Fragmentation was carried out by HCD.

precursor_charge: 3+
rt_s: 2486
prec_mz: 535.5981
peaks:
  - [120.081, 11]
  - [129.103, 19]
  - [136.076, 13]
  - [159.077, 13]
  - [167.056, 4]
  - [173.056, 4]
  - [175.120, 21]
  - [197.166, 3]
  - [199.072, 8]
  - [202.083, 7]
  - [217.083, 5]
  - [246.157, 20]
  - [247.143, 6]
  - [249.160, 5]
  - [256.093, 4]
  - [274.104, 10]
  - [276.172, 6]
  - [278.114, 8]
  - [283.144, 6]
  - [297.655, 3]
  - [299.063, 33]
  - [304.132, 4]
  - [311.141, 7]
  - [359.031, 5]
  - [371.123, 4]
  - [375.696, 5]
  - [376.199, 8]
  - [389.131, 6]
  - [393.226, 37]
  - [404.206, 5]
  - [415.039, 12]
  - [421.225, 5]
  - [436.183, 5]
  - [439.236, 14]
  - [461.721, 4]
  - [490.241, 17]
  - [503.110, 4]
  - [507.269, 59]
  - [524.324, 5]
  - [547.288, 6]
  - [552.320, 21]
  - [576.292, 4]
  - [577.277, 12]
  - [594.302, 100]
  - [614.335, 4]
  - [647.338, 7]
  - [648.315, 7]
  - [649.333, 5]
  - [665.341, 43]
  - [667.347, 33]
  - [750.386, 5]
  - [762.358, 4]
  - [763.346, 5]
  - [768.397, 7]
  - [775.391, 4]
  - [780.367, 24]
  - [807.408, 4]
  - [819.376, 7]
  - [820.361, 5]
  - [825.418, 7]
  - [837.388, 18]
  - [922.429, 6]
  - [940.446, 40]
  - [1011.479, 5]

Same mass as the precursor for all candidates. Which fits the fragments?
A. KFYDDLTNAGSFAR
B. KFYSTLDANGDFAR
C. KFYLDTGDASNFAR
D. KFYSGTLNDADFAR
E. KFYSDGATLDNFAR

(C)

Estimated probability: 99%
Interpreted peaks: 175.120 y1, 246.157 y2, 393.226 y3, 507.269 y4, 594.302 y5, 297.655 y5^2, 665.341 y6, 780.367 y7, 837.388 y8, 276.172 b2, 439.236 b3, 552.320 b4, 667.347 b5, 768.397 b6, 825.418 b7, 940.446 b8, 1011.479 b9, 376.199 y3-NH3, 490.241 y4-NH3, 576.292 y5-H2O, 577.277 y5-NH3, 648.315 y6-NH3, 762.358 y7-H2O, 763.346 y7-NH3, 819.376 y8-H2O, 820.361 y8-NH3, 421.225 b3-H2O, 649.333 b5-H2O, 750.386 b6-H2O, 375.696 b6-H2O^2, 807.408 b7-H2O, 404.206 b7-H2O^2, 922.429 b8-H2O, 461.721 b8-H2O^2, 524.324 a4, 159.077 internal TG, 173.056 internal GD, 199.072 internal DT-H2O, 202.083 internal SN, 217.083 internal DT, 256.093 internal DTG-H2O, 274.104 internal DTG, 283.144 internal FY-CO, 311.141 internal FY, 389.131 internal DTGD, 120.081 immonium F, 136.076 immonium Y